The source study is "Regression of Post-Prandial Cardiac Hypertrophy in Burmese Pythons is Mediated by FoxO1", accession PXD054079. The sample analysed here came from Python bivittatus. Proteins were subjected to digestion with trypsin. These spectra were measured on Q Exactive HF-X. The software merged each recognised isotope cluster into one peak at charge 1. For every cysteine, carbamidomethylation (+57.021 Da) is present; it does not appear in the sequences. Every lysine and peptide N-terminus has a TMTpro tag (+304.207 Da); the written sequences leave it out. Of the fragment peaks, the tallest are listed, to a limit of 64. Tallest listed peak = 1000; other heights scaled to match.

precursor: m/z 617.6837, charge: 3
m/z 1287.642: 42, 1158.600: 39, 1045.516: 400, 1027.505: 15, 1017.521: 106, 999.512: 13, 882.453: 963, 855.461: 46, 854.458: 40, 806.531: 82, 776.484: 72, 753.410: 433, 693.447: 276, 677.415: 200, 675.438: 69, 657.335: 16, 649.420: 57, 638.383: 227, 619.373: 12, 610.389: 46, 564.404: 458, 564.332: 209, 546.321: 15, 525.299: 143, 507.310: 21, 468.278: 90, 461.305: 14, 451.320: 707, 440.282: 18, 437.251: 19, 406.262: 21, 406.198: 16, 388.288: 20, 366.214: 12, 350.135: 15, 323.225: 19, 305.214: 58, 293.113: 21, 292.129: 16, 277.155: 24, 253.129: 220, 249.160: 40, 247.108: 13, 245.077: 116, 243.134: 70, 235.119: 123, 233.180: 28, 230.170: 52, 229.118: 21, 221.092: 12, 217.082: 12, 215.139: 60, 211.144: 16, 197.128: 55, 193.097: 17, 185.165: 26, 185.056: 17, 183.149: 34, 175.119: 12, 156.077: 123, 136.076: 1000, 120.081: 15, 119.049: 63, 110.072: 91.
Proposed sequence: YGIDEYLEIK [0.99]
Modifications: only the fixed ones | Monoisotopic mass: 1850.0323 Da | Precursor error: -1.6 ppm | Cleavages seen: 9 of 9 | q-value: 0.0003 | Species: Python bivittatus | Stretches of unproven order: none
Annotated peaks:
136.076: Y immonium
215.139: int. LE-CO
217.082: int. DE-CO
229.118: int. ID
243.134: int. LE
245.077: int. DE
249.160: int. YL-CO
277.155: int. YL
293.113: int. EY
305.214: whole tag
406.198: int. EYL
440.282: a1
451.320: y1
468.278: b1
525.299: b2
564.404: y2
610.389: a3
638.383: b3
675.438: y3-H2O
693.447: y3
753.410: b4
806.531: y4
854.458: a5
882.453: b5
1017.521: a6
1027.505: b6-H2O
1045.516: b6
1158.600: b7
1287.642: b8